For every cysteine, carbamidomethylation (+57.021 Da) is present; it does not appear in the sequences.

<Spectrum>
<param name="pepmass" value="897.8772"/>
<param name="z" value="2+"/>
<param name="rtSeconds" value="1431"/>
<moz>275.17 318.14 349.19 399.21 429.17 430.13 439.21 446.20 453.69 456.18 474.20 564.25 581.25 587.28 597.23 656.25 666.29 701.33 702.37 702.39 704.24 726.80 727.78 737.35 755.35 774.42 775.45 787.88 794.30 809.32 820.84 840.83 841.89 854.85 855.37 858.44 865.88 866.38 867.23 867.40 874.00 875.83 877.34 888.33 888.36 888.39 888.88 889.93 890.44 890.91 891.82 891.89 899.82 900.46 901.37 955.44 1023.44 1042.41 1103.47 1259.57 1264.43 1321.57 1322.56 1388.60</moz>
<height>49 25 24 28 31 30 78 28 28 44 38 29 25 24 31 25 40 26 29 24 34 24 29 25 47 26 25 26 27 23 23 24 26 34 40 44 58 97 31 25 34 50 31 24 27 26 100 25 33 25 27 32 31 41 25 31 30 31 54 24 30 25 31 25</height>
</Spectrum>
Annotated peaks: 888.88 [p-H2O^2], 866.38 [y7-NH3], 439.21 [y3], 865.88 [p-CH4SO^2], 755.35 [y6], 456.18 [b5-H2O], 474.20 [b5], 1322.56 [y11 iso1], 446.20 [a5], 737.35 [y6-H2O], 1388.60 [y12-CH4SO], 1321.57 [y11], 840.83 [y15-NH3^2], 726.80 [y12^2], 820.84 [y14^2]
Call: PGSTMGYM(+15.99)AQSTQYEK
Confidence: 65%
Observed mass: 1793.740 Da

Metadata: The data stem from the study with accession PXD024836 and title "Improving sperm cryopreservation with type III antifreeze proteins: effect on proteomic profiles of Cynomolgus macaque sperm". The sample: organism: Macaca fascicularis; material: sperm. Protein cleavage by trypsin. Acquisition was done on timsTOF Pro.